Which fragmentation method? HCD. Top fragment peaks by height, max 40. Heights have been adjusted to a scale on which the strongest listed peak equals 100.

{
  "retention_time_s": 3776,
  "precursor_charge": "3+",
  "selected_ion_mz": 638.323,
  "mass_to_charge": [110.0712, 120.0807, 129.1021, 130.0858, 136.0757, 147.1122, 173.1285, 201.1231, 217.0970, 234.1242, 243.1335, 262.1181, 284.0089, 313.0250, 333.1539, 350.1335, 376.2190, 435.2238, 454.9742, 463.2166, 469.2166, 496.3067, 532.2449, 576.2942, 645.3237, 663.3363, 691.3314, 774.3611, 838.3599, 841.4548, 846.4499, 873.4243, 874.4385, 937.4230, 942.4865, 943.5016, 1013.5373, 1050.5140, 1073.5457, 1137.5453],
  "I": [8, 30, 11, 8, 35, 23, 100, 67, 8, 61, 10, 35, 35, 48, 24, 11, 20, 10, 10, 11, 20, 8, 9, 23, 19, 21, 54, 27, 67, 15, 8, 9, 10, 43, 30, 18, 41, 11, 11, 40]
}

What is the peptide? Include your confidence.
SLIEGYISIVM[+15.9949]DAETQK, probability 99%

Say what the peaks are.
147.1122 (y1) | 376.2190 (y3) | 576.2942 (y5) | 691.3314 (y6) | 838.3599 (y7) | 937.4230 (y8) | 469.2166 (y8^2+) | 1050.5140 (y9) | 1137.5453 (y10) | 201.1231 (b2) | 663.3363 (b6) | 129.1021 (y1-H2O) | 130.0858 (y1-NH3) | 774.3611 (y7-CH4SO) | 873.4243 (y8-CH4SO) | 1073.5457 (y10-CH4SO) | 645.3237 (b6-H2O) | 173.1285 (a2) | 243.1335 (internal IE) | 350.1335 (internal EGY) | 463.2166 (internal IEGY) | 136.0757 (Y immonium)

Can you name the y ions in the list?
y1, y3, y5, y6, y7, y8, y9 and y10.

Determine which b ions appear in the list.
b2 and b6.

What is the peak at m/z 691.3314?
Ion y6 is the peak at m/z 691.3314: the last 6 residues (DAETQK), charge 1+.

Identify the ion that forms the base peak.
m/z 173.1285 corresponds to a2, i.e. the first 2 residues (SL), charge 1+, minus CO.